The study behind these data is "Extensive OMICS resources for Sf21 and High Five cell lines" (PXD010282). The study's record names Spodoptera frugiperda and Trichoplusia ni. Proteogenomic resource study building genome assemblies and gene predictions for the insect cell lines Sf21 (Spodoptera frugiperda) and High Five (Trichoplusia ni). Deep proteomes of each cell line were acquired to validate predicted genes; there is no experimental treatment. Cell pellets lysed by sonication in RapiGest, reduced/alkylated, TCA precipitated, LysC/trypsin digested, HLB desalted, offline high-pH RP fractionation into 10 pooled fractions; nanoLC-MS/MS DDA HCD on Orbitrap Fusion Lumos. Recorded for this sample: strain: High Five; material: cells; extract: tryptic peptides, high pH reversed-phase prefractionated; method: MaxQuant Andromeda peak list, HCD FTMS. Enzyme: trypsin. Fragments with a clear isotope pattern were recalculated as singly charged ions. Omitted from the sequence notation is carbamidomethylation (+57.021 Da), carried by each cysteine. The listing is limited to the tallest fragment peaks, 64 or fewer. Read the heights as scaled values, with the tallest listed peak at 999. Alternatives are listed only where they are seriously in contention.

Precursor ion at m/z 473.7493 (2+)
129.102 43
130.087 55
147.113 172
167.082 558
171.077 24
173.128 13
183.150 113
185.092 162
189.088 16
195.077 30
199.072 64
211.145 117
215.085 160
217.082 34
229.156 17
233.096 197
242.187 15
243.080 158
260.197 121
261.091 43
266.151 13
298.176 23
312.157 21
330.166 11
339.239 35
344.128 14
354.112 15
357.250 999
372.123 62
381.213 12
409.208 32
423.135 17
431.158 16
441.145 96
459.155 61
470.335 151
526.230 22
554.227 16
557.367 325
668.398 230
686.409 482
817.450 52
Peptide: EMESLPLK (confidence 99%)
Elemental formula: C41H71N9O14S; Monoisotopic mass: 945.4841 Da; Precursor mass error: -0.1 ppm; Explained intensity: 75%; Bond coverage: 7 of 7; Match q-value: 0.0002; Order not shown by the fragments: none
Interpreted peaks:
129.102 43 y1-H2O
130.087 55 y1-NH3
147.113 172 y1
167.082 558 ?
171.077 24 ?
173.128 13 ?
183.150 113 LP-CO internal
185.092 162 ?
189.088 16 ES-CO internal
195.077 30 ?
199.072 64 ES-H2O internal
211.145 117 LP internal
215.085 160 ?
217.082 34 ES internal
229.156 17 ?
233.096 197 a2
242.187 15 y2-H2O
243.080 158 b2-H2O
260.197 121 y2
261.091 43 b2
266.151 13 ?
298.176 23 SLP internal
312.157 21 ESL-H2O internal
330.166 11 ESL internal
339.239 35 y3-H2O
344.128 14 ?
354.112 15 ?
357.250 999 y3
372.123 62 b3-H2O
381.213 12 ?
409.208 32 ?
423.135 17 ?
431.158 16 ?
441.145 96 ?
459.155 61 b4-H2O
470.335 151 y4
526.230 22 ?
554.227 16 ?
557.367 325 y5
668.398 230 y6-H2O
686.409 482 y6
817.450 52 y7